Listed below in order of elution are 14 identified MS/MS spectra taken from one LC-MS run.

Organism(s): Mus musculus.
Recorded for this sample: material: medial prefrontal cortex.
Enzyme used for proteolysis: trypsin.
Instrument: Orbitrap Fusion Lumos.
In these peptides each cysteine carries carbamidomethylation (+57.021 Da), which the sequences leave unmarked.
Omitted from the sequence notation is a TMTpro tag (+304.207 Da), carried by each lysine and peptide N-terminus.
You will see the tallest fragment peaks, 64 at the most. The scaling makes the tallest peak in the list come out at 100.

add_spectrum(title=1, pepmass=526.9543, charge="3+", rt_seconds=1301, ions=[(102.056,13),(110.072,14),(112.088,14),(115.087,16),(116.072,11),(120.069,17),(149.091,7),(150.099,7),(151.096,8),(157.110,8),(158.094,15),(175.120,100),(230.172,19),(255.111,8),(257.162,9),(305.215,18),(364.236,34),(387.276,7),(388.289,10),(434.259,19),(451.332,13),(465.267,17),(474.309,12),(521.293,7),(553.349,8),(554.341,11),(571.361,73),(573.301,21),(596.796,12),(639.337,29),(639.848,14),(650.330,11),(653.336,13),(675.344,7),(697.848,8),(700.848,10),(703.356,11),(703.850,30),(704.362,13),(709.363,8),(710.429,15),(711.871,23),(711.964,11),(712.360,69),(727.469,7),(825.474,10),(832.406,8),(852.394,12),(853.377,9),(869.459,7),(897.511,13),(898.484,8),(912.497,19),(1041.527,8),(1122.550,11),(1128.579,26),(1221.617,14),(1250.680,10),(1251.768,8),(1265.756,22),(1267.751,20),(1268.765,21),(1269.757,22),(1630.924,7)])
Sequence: ESESDRPSLVR
Reliability: 99%
Runners-up: n/a
Calculated monoisotopic mass: 1577.8334 Da
Error: +4.9 ppm
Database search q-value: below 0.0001
Protein's organism: Mus musculus
Fragment matches: 102.056 is Imm-E; 112.088 is Imm-R-NH3; 157.110 is y1-H2O; 158.094 is y1-NH3; 175.120 is y1; 257.162 is y2-NH3; 305.215 is whole tag; 364.236 is y6^2; 387.276 is y3; 434.259 is b1; 465.267 is y8^2; 474.309 is y4; 521.293 is b2; 553.349 is y5-H2O; 554.341 is y5-NH3; 571.361 is y5; 573.301 is y10^2; 596.796 is b8^2; 650.330 is b3; 653.336 is b9^2; 710.429 is y6-NH3; 727.469 is y6; 825.474 is y7-NH3; 852.394 is b5; 912.497 is y8-NH3; 1041.527 is y9-NH3; 1128.579 is y10-NH3

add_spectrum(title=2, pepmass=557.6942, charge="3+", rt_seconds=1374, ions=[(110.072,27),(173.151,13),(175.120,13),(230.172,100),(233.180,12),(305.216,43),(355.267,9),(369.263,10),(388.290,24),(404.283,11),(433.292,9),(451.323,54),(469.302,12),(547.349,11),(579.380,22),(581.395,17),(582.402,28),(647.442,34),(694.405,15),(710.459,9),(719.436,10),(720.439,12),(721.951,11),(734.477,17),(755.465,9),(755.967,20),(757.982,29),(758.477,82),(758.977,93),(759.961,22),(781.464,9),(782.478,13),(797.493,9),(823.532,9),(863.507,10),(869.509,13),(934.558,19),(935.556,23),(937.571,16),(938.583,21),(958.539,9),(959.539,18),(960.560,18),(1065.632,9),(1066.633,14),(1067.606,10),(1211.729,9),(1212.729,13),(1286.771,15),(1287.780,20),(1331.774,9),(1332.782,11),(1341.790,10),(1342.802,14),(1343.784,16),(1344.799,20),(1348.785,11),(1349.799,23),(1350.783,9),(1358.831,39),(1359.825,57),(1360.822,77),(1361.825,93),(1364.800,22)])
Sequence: KAESPVK
Reliability: 90%
Runners-up: n/a
Calculated monoisotopic mass: 1670.0548 Da
Error: +3.5 ppm
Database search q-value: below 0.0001
Protein's organism: Mus musculus
Fragment matches: 305.216 is whole tag; 369.263 is b1^2; 451.323 is y1; 469.302 is b3^2; 647.442 is y3; 734.477 is y4; 863.507 is y5; 934.558 is y6

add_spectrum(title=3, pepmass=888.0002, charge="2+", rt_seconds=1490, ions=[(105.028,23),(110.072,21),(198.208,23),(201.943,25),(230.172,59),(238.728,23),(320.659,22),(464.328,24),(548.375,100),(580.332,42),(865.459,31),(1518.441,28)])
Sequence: SSTPTSYQAPK
Reliability: 90%
Runners-up: n/a
Calculated monoisotopic mass: 1773.9758 Da
Error: +5.7 ppm
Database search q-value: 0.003
Protein's organism: Mus musculus
Fragment matches: 548.375 is y2; 580.332 is b3; 865.459 is b6

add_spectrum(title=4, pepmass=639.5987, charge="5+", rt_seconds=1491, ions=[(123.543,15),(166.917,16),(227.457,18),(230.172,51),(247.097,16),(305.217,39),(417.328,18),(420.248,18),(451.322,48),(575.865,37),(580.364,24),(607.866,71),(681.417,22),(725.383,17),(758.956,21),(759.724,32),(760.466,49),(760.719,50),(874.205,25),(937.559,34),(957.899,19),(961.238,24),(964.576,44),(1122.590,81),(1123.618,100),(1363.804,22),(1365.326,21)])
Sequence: DKPVKTESKPSVTEK
Reliability: 90%
Runners-up: n/a
Calculated monoisotopic mass: 3192.9400 Da
Error: +5.3 ppm
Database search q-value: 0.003
Protein's organism: Mus musculus
Fragment matches: 305.217 is whole tag; 420.248 is b1; 451.322 is y1; 580.364 is y2; 681.417 is y3; 964.576 is y6; 1363.804 is b14-NH3^2

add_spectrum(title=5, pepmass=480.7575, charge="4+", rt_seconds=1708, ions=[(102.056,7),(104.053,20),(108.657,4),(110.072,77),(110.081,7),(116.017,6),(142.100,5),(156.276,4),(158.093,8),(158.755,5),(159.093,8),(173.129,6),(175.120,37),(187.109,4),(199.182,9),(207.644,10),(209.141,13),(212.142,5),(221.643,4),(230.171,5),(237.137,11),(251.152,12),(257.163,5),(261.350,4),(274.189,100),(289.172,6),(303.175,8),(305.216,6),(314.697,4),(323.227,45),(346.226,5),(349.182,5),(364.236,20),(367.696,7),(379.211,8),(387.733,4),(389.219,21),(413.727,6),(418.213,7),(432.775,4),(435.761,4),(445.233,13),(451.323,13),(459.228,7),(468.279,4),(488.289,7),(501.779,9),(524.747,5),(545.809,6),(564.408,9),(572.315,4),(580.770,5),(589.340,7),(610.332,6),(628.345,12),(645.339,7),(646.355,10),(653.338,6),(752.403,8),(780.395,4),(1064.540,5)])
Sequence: LLHVSECMGTVDVR
Reliability: 99%
Runners-up: n/a
Calculated monoisotopic mass: 1918.9929 Da
Error: +4.1 ppm
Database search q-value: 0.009
Fragment matches: 102.056 is Imm-E; 104.053 is Imm-M; 110.072 is Imm-H; 158.093 is y1-NH3; 175.120 is y1; 187.109 is VS internal; 209.141 is HV-CO internal; 237.137 is HV internal; 251.152 is LH internal; 257.163 is y2-NH3; 274.189 is y2; 305.216 is whole tag; 389.219 is y3; 488.289 is y4; 572.315 is b7^2; 589.340 is y5; 628.345 is y6-H2O; 646.355 is y6

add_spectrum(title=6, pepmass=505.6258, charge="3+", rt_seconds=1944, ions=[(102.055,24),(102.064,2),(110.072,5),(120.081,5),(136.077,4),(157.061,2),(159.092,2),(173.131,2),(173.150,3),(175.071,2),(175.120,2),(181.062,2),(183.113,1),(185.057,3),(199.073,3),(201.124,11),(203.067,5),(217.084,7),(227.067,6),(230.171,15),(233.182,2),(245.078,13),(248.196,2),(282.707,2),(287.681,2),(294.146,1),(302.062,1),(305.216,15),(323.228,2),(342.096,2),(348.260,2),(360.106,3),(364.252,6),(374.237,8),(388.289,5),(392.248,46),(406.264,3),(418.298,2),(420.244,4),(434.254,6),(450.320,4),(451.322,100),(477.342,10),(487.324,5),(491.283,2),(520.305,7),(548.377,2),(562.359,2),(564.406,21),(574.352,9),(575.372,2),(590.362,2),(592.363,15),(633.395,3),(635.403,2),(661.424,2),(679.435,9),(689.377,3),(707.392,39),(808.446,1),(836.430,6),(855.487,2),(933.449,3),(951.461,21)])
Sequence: SLSDEDLK
Reliability: 98%
Runners-up: n/a
Calculated monoisotopic mass: 1513.8485 Da
Error: +4.7 ppm
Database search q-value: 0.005
Protein's organism: Mus musculus
Fragment matches: 102.055 is Imm-E; 175.071 is SD-CO internal; 183.113 is LS-H2O internal; 185.057 is SD-H2O internal; 201.124 is LS internal; 203.067 is SD internal; 217.084 is DE-CO internal; 227.067 is DE-H2O internal; 245.078 is DE internal; 282.707 is y2^2; 305.216 is whole tag; 342.096 is DED-H2O internal; 360.106 is DED internal; 364.252 is a1; 392.248 is b1; 451.322 is y1; 477.342 is a2; 487.324 is b2-H2O; 564.406 is y2; 574.352 is b3-H2O; 592.363 is b3; 661.424 is y3-H2O; 679.435 is y3; 689.377 is b4-H2O; 707.392 is b4; 808.446 is a5; 836.430 is b5; 933.449 is b6-H2O; 951.461 is b6

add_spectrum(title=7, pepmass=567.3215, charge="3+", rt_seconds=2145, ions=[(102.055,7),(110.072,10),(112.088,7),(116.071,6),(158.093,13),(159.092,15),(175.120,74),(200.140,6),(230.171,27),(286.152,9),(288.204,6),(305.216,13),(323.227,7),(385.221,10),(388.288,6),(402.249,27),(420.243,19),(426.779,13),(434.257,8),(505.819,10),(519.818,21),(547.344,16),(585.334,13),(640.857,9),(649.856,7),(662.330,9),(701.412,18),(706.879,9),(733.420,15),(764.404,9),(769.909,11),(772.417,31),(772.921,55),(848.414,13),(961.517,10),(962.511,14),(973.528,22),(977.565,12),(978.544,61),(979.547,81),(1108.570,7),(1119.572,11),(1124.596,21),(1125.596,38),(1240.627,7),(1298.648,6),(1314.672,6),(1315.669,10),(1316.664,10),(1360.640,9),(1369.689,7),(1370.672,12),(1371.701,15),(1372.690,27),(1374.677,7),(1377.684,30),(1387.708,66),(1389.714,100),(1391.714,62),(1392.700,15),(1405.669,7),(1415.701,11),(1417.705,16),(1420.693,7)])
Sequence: DKWMENLR
Reliability: 99%
Runners-up: n/a
Calculated monoisotopic mass: 1698.9373 Da
Error: +3.2 ppm
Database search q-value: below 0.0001
Fragment matches: 102.055 is Imm-E; 112.088 is Imm-R-NH3; 158.093 is y1-NH3; 159.092 is Imm-W; 175.120 is y1; 288.204 is y2; 305.216 is whole tag; 385.221 is y3-NH3; 402.249 is y3; 420.243 is b1; 426.779 is b2^2; 519.818 is b3^2; 585.334 is b4^2; 640.857 is y7^2; 649.856 is b5^2; 662.330 is y5; 706.879 is b6^2; 848.414 is y6

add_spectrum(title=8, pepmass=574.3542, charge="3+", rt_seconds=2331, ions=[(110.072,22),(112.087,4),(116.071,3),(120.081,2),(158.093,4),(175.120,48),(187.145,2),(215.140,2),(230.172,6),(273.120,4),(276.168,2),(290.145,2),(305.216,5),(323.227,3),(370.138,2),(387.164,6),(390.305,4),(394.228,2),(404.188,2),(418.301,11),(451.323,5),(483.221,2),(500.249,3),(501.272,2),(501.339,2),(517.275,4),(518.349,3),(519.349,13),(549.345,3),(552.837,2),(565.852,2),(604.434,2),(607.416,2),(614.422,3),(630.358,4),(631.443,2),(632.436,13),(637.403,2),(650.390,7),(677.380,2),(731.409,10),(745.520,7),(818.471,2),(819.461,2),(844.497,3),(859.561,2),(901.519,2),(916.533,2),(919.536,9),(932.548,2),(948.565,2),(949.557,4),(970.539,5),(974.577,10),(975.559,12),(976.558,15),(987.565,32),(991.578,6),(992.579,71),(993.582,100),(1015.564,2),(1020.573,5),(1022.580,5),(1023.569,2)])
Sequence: LMTHVDLGVK
Reliability: 90%
Runners-up: n/a
Calculated monoisotopic mass: 1720.0203 Da
Error: +11.9 ppm
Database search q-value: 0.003
Protein's organism: Mus musculus
Fragment matches: 110.072 is Imm-H; 305.216 is whole tag; 390.305 is a1; 394.228 is b4^2; 418.301 is b1; 451.323 is y1; 501.272 is b6^2; 549.345 is b2; 607.416 is y3; 650.390 is b3
Likely also present: LTILNDR (2+), giving 175.120 is y1; 404.188 is y3; 517.275 is y4; 519.349 is b2; 630.358 is y5; 632.436 is b3; 731.409 is y6; 745.520 is b4; 859.561 is b5

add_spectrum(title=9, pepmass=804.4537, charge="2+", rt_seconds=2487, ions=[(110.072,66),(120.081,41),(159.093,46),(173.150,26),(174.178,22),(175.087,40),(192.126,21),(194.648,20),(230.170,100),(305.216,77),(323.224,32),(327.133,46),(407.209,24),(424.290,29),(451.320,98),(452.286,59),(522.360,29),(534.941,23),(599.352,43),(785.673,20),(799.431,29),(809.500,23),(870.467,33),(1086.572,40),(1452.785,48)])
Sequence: FFAEASEAK
Reliability: 99%
Runners-up: n/a
Calculated monoisotopic mass: 1606.8852 Da
Error: +4.8 ppm
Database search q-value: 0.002
Protein's organism: Mus musculus
Fragment matches: 120.081 is Imm-F; 305.216 is whole tag; 424.290 is a1; 451.320 is y1; 452.286 is b1; 522.360 is y2; 599.352 is b2; 799.431 is b4; 870.467 is b5

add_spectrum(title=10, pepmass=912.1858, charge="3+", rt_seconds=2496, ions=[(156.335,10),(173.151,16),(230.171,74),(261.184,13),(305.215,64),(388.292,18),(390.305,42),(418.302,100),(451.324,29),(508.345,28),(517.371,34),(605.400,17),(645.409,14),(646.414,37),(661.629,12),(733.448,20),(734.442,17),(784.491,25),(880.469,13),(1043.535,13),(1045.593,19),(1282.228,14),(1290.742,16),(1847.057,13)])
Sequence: IVESPELSKDEDYLGK
Reliability: 90%
Runners-up: n/a
Calculated monoisotopic mass: 2733.5258 Da
Error: +3.6 ppm
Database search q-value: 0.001
Protein's organism: Mus musculus
Fragment matches: 305.215 is whole tag; 390.305 is a1; 418.302 is b1; 451.324 is y1; 508.345 is y2; 517.371 is b2; 646.414 is b3; 733.448 is b4; 784.491 is y4

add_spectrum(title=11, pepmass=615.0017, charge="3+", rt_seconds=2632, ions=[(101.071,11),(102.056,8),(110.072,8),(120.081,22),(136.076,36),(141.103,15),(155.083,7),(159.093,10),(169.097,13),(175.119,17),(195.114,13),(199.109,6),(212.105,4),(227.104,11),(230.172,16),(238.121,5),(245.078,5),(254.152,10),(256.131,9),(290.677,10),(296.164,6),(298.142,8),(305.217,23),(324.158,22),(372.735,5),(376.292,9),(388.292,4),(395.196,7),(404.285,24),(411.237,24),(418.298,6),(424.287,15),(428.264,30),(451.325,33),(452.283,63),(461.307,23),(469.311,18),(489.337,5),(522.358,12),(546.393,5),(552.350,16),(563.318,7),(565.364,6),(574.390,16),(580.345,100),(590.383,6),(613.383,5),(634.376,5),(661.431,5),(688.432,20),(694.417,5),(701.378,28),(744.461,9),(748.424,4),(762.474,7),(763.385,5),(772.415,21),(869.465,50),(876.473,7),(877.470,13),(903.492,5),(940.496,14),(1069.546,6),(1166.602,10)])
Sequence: FQPPEAPASWPGVR
Reliability: 99%
Runners-up: n/a
Calculated monoisotopic mass: 1841.9749 Da
Error: +4.5 ppm
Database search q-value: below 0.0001
Protein's organism: Mus musculus
Fragment matches: 101.071 is Imm-Q; 102.056 is Imm-E; 120.081 is Imm-F; 141.103 is AP-CO internal; 155.083 is PG internal; 159.093 is Imm-W; 169.097 is AP internal; 175.119 is y1; 195.114 is PP internal; 199.109 is PE-CO internal; 227.104 is PE internal; 238.121 is PAS-H2O internal; 254.152 is PGV internal; 256.131 is PAS internal; 298.142 is PEA internal; 305.217 is whole tag; 324.158 is PPE internal; 395.196 is PPEA internal; 411.237 is y4-NH3; 424.287 is a1; 428.264 is y4; 452.283 is b1; 552.350 is a2; 563.318 is b2-NH3; 580.345 is b2; 701.378 is y6; 772.415 is y7; 869.465 is y8; 903.492 is b5; 940.496 is y9; 1069.546 is y10; 1166.602 is y11

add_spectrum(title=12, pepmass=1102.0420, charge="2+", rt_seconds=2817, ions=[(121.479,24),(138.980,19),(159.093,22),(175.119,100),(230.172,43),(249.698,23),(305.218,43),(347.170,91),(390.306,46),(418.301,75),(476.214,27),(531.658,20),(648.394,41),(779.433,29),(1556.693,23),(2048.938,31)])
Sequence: LTEMQTEQYWIEGDR
Reliability: 90%
Runners-up: n/a
Calculated monoisotopic mass: 2202.0588 Da
Error: +4.8 ppm
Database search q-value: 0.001
Protein's organism: Mus musculus
Fragment matches: 159.093 is Imm-W; 175.119 is y1; 305.218 is whole tag; 347.170 is y3; 390.306 is a1; 418.301 is b1; 476.214 is y4; 648.394 is b3; 779.433 is b4

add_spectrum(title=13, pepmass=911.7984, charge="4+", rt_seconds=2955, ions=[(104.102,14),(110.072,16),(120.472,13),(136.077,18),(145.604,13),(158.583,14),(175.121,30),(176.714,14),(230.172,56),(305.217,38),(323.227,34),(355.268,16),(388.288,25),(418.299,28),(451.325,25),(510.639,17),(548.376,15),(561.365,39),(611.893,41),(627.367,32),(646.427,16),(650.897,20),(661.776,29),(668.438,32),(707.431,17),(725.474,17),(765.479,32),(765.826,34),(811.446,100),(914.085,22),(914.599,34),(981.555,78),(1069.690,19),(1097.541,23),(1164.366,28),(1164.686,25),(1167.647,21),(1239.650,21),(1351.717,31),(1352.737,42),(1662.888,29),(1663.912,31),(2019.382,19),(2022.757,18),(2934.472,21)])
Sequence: KVLGDTLLTKPVDIAADGLPSPNQLR
Reliability: 90%
Runners-up: n/a
Calculated monoisotopic mass: 3643.1494 Da
Error: +4.1 ppm
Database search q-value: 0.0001
Protein's organism: Mus musculus
Fragment matches: 175.121 is y1; 305.217 is whole tag; 561.365 is b5^2; 611.893 is b6^2; 627.367 is y5; 668.438 is b7^2; 811.446 is y7; 981.555 is y9; 1351.717 is y13; 1662.888 is y16

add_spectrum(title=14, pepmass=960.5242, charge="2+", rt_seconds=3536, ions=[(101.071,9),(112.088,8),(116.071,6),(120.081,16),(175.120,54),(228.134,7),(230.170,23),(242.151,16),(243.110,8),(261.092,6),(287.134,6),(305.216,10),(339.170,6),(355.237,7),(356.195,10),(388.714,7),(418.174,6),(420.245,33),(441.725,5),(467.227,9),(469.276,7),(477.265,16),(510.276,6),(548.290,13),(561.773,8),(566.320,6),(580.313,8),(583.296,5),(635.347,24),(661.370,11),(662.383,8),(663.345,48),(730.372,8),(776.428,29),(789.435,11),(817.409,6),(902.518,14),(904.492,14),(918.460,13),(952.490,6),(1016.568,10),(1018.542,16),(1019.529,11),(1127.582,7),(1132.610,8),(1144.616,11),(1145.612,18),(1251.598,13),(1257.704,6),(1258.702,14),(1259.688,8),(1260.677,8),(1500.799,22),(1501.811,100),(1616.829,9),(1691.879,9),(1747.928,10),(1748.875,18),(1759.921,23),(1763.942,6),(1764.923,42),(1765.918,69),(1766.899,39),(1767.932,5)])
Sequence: DGWIQNLQLLMER
Reliability: 99%
Runners-up: n/a
Calculated monoisotopic mass: 1919.0260 Da
Error: +4.1 ppm
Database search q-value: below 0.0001
Protein's organism: Mus musculus
Fragment matches: 101.071 is Imm-Q; 112.088 is Imm-R-NH3; 175.120 is y1; 287.134 is y2-NH3; 305.216 is whole tag; 355.237 is LQL internal; 356.195 is IQN internal; 418.174 is y3-NH3; 420.245 is b1; 469.276 is IQNL internal; 477.265 is b2; 548.290 is y4; 635.347 is a3; 661.370 is y5; 663.345 is b3; 776.428 is b4; 789.435 is y6; 902.518 is y7; 904.492 is b5; 1016.568 is y8; 1018.542 is b6; 1127.582 is y9-NH3; 1144.616 is y9; 1257.704 is y10; 1259.688 is b8; 1500.799 is y12